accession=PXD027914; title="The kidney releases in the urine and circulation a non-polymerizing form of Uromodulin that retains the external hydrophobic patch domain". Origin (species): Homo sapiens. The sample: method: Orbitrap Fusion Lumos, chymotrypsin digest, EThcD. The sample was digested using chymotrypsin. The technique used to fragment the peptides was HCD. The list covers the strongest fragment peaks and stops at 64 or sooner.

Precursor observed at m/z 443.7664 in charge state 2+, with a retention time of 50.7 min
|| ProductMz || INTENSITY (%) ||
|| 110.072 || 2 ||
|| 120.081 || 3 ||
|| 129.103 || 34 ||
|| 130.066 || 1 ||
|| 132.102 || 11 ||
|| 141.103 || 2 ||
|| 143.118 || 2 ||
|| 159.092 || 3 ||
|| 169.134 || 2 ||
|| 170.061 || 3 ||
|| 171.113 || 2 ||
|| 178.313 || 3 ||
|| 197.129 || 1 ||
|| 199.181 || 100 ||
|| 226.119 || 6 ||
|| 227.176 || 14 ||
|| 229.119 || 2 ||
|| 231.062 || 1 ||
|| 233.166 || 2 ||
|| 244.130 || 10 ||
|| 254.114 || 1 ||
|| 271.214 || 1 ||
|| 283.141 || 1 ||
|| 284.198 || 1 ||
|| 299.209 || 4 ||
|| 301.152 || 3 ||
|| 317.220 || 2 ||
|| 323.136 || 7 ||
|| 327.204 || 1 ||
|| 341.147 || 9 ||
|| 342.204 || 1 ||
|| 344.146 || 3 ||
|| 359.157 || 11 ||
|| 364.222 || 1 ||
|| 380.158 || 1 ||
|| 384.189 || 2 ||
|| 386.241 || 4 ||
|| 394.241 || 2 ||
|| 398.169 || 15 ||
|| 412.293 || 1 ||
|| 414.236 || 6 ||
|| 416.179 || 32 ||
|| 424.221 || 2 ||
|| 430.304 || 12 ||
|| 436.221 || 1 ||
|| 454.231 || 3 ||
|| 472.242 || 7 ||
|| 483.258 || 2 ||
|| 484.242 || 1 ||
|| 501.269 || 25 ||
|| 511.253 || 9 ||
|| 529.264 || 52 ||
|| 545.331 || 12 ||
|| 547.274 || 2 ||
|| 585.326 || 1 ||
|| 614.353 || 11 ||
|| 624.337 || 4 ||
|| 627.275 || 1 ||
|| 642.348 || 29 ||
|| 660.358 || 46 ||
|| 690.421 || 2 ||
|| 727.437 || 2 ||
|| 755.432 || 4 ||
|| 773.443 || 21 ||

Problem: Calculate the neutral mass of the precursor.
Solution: Neutral mass = 2 × (m/z − 1.00728) = 885.518 Da.

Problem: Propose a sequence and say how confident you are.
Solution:
1. IIDDKGIL - 99%

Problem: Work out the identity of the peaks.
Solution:
132.102	y1
143.118	internal GI-CO
171.113	internal GI
199.181	a2
227.176	b2
229.119	internal ID
231.062	internal DD
244.130	internal DK
284.198	y3-H2O
299.209	internal KGI
301.152	internal DKG
342.204	b3
344.146	internal IDD
359.157	internal DDK
412.293	y4-H2O
414.236	internal DKGI
416.179	internal DDKG
430.304	y4
472.242	internal IDDK
545.331	y5
585.326	b5
614.353	a6
624.337	b6-H2O
642.348	b6
660.358	y6
727.437	a7
755.432	b7
773.443	y7

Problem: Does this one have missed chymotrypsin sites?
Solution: No site was missed.

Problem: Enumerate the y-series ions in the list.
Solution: y1, y4, y5, y6 and y7.

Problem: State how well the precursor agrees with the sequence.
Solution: Expected m/z 443.7658; deviation +1.3 ppm.